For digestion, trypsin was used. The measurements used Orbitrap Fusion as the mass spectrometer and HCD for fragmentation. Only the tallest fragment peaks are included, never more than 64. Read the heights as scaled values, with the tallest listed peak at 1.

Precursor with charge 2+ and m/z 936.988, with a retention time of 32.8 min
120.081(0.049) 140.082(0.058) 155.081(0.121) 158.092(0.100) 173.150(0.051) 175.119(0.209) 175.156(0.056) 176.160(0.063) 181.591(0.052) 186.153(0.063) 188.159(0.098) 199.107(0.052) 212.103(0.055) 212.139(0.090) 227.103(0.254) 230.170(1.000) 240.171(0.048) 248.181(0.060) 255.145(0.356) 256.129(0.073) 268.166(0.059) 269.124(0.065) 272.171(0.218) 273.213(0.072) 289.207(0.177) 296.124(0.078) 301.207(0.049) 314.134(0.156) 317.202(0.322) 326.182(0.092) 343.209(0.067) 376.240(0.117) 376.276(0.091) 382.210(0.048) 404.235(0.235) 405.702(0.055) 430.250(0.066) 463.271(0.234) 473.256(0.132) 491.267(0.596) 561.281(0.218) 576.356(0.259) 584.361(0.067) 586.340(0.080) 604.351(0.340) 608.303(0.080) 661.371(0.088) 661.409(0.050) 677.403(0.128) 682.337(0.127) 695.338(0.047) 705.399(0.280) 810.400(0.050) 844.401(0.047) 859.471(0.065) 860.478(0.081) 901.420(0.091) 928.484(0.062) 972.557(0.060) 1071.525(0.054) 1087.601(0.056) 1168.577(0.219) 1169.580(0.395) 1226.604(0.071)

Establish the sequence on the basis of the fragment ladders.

The precursor is at m/z 936.988, its charge is 2+, and its neutral mass is 1871.961 Da.

Starting from water plus a proton (19.018), the y series reads from the C-terminus:
y1 175.119: +156.101 = R
y2 272.171: +97.052 = P
y3 343.209: +71.038 = A
y5 561.281: +218.072 = a gap that could be A + M(+15.99), or M + S
y ion 844.401: +283.120 = a gap that could be P + W
y ion 901.420: +57.019 = G
y ion 1071.525: +170.105 = a gap that could be A + V, or G + L/I
y ion 1168.577: +97.052 = P
Interval from the last y ion to the full peptide (MH+): 704.39 = a gap (residues unknown)

Take a proton (1.007) as the start and read the b series from the N-terminus:
b1 317.202: +316.195 = S with the terminal +229.16
b2 404.235: +87.033 = S
b3 491.267: +87.032 = S
b4 604.351: +113.084 = L/I
b5 705.399: +101.048 = T
b7 859.471: +154.072 = a gap that could be G + P
b8 972.557: +113.086 = L/I

Given the precursor mass, the b ion at 859.471 and the y ion at 1071.525 break bonds that are 57.02 apart: G

That gives (tmt)-SSSLTPGLG(283.120 Da)(218.072 Da)APR; these steps do not settle the rest. Read L as L or I.

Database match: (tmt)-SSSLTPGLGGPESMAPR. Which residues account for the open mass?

Gap 283.120 -> GPE (283.117)
Gap 218.072 -> SM (218.073)
Peptide mass: 1871.961 Da (calculated).

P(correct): 0.99
Labelled peaks:
155.08,internal PG
158.09,y1-NH3
175.12,y1
199.11,internal TP
212.10,internal GGP
227.10,internal PE
230.17,tag ion
255.15,y2-NH3
256.13,internal TPG
268.17,internal PGL
272.17,y2
289.21,a1
296.12,internal PES-H2O
314.13,internal PES
317.20,b1
326.18,y3-NH3
343.21,y3
376.24,a2
382.21,internal PGLGG
404.24,b2
463.27,a3
473.26,b3-H2O
491.27,b3
561.28,y5
576.36,a4
586.34,b4-H2O
604.35,b4
677.40,a5
705.40,b5
844.40,y8
859.47,b7
901.42,y9
928.48,p-NH3++
972.56,b8
1071.53,y11
1168.58,y12